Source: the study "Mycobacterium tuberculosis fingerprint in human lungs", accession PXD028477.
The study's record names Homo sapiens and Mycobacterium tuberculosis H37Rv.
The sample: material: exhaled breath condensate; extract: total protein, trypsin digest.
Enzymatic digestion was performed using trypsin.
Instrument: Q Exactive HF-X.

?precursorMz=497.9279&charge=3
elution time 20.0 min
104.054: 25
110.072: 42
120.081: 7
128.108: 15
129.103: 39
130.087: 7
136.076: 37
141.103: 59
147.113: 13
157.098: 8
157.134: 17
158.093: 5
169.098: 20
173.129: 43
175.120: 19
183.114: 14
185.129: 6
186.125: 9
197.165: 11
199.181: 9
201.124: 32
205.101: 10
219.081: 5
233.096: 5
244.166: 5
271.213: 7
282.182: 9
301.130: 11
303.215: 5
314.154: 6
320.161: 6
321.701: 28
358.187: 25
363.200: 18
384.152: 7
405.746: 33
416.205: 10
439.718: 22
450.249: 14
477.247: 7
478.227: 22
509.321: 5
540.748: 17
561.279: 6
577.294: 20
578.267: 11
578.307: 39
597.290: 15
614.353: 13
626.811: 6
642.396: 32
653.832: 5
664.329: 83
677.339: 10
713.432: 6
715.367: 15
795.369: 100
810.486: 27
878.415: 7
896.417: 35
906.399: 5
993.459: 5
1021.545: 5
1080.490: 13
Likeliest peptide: K(+57.02)IISDYHQQFR (prob. 75%); (+57.02)-KIISDYHQQFR (prob. 15%)
These differ only in where the modification sits.
Precursor neutral mass: 1490.762 Da
Labelled peaks for the leading candidate:
175.120 → y1 +R
450.249 → y3 +QF
578.307 → y4 +Q
715.367 → y5 +H
358.187 → y5^2+
439.718 → y6^2+ +Y
993.459 → y7 +D
1080.490 → y8 +S
540.748 → y8^2+
597.290 → y9^2+ +I
653.832 → y10^2+ +I
614.353 → b5
158.093 → y1-NH3
561.279 → y4-NH3
282.182 → b2-NH3
141.103 → b2-H2O^2+
271.213 → a2
110.072 → imm(H)
120.081 → imm(F)
136.076 → imm(Y)